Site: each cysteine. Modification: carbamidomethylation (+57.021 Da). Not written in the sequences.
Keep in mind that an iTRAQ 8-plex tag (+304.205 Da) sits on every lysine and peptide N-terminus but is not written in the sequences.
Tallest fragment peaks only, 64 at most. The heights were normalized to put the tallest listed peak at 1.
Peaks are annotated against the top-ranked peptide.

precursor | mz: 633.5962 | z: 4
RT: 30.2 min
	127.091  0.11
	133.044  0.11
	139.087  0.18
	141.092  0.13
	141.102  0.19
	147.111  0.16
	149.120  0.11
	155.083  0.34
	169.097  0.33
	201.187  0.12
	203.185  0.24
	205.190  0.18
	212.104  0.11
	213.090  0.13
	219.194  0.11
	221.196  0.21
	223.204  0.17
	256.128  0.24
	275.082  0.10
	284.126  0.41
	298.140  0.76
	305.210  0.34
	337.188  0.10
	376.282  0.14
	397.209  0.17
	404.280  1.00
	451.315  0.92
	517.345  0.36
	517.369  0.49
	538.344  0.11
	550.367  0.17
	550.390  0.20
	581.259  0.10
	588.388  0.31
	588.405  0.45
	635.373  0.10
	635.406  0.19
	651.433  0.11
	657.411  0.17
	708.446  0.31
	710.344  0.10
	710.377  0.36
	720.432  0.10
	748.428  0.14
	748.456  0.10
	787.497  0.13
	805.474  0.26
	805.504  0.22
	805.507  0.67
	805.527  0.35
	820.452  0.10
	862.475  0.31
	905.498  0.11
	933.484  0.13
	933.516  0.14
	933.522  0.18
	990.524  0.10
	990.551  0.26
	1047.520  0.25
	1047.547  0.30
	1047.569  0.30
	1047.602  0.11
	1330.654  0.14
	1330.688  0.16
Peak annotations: 133.044 [imm. C(cam)] | 212.104 [GGP internal] | 256.128 [PGT internal] | 284.126 [PGE internal] | 298.140 [EPA internal] | 305.210 [intact tag] | 376.282 [a1] | 397.209 [PAEV internal] | 404.280 [b1] | 451.315 [y1] | 517.369 [b2] | 550.390 [y2] | 581.259 [PGEPAE internal] | 588.405 [b3] | 651.433 [y3] | 708.446 [y4] | 748.428 [b4] | 787.497 [y5-H2O] | 805.507 [y5] | 862.475 [b5] | 933.516 [b6] | 990.524 [b7] | 1047.547 [b8] | 1330.688 [b11]
Best candidate: VLACNAGGPGEPAEVPGTVK (confidence 99%)
Molecular formula: C96[13C]14H183N29[15N]2O34S | Calculated mass: 2530.3675 Da | Precursor error: -4.7 ppm | Intensity explained: 51% | Cleavages seen: 14 of 19 | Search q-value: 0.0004 | Precursor neutral mass: 2530.356 Da | Order taken from the database: P9-E11, P12-V15

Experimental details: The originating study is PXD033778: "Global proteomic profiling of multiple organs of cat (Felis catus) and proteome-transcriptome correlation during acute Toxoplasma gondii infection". The sample analysed here came from Felis catus. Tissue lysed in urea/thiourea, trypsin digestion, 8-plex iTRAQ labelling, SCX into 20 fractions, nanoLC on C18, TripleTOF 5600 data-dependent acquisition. Conditions of this sample: time: 7 days post-infection. enzyme=trypsin. Spectra were acquired on TripleTOF 5600.